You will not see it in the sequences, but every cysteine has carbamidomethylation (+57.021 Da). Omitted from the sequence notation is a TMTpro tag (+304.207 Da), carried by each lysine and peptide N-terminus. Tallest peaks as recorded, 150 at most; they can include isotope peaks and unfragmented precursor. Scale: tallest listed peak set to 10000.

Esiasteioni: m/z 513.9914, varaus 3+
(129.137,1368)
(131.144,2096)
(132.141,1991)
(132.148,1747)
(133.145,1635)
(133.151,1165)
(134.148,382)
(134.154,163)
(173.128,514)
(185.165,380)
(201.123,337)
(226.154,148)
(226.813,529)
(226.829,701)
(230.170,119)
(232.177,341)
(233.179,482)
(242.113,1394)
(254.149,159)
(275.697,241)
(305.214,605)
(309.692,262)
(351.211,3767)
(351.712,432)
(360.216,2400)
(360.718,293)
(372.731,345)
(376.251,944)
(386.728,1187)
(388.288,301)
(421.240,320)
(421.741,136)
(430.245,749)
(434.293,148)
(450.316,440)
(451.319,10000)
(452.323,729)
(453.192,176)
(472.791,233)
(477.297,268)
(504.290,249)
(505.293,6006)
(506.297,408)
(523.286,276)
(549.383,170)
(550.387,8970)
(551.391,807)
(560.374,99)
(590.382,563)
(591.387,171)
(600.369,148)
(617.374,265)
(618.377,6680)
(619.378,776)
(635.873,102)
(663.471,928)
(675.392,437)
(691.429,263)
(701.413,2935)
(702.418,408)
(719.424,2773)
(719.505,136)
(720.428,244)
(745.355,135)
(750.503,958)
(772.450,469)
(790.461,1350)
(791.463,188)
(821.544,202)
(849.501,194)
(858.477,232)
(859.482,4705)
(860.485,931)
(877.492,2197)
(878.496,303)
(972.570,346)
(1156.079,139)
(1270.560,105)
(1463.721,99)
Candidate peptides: {"AEITASLVK": "99%"}
Molecular formula: C57[13C]14H124N12[15N]4O20
Calculated mass: 1538.9529 Da
Mass error: -0.3 ppm
Share of listed intensity explained: 79%
Bonds covered: 8 of 8
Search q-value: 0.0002
Measured neutral mass: 1538.952 Da
Order taken from the database: none
Labelled peaks: 129.14 [reporter] | 131.14 [reporter] | 132.14 [reporter] | 132.15 [reporter] | 133.15 [reporter] | 133.15 [reporter] | 134.15 [reporter] | 134.15 [reporter] | 173.13 [internal-SL-28] | 201.12 [internal-SL] | 275.70 [y2^2+] | 305.21 [whole tag] | 376.25 [b1] | 434.29 [y1-17] | 451.32 [y1] | 452.32 [y1 iso1] | 477.30 [a2] | 505.29 [b2] | 506.30 [b2 iso1] | 550.39 [y2] | 551.39 [y2 iso1] | 590.38 [a3] | 591.39 [a3 iso1] | 600.37 [b3-18] | 618.38 [b3] | 619.38 [b3 iso1] | 663.47 [y3] | 691.43 [a4] | 701.41 [b4-18] | 702.42 [b4-18 iso1] | 719.42 [b4] | 720.43 [b4 iso1] | 750.50 [y4] | 772.45 [b5-18] | 790.46 [b5] | 791.46 [b5 iso1] | 821.54 [y5] | 849.50 [a6] | 859.48 [b6-18] | 860.49 [b6-18 iso1] | 877.49 [b6] | 878.50 [b6 iso1] | 972.57 [b7-18]

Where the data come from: Digested with trypsin. Data acquired on Orbitrap Fusion Lumos.